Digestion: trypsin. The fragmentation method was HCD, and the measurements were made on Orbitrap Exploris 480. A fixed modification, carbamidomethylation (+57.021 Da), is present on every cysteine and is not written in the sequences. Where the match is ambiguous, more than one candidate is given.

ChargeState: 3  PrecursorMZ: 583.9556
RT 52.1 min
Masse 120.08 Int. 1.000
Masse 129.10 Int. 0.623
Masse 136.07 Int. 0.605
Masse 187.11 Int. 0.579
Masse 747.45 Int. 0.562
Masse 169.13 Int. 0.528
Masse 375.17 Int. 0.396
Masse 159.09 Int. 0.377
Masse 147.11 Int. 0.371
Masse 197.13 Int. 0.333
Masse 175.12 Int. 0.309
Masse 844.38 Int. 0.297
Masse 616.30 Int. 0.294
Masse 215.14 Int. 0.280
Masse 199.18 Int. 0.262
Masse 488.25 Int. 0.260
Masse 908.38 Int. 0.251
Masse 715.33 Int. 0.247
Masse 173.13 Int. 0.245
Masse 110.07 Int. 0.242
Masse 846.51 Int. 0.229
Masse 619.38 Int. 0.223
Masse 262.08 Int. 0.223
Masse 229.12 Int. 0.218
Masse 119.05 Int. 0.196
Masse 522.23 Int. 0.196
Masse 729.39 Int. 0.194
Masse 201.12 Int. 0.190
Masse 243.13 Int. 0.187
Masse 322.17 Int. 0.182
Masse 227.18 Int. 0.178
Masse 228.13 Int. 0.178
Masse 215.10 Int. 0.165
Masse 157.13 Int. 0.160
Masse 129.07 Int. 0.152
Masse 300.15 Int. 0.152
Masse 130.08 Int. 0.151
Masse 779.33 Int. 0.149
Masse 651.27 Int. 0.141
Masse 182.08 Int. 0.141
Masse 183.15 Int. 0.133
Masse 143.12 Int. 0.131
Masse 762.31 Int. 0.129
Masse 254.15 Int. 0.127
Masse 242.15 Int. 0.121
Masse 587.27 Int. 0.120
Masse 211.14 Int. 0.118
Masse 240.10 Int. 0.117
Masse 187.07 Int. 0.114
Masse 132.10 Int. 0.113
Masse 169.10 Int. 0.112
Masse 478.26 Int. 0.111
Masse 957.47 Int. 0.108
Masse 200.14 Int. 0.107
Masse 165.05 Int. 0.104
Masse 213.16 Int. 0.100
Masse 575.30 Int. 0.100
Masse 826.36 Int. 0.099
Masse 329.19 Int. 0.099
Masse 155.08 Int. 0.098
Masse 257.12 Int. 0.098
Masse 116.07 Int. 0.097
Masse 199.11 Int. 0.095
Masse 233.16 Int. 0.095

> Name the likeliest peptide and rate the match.
M(ox)NLIQILEQEEM(ox)AR (99%)

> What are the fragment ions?
175.12 y1
522.23 y4
651.27 y5
779.33 y6
908.38 y7
262.08 b2
375.17 b3
488.25 b4
616.30 b5
729.39 b6
587.27 y5-CH4SO
715.33 y6-CH4SO
762.31 y6-NH3
844.38 y7-CH4SO

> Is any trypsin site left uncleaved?
The peptide contains none.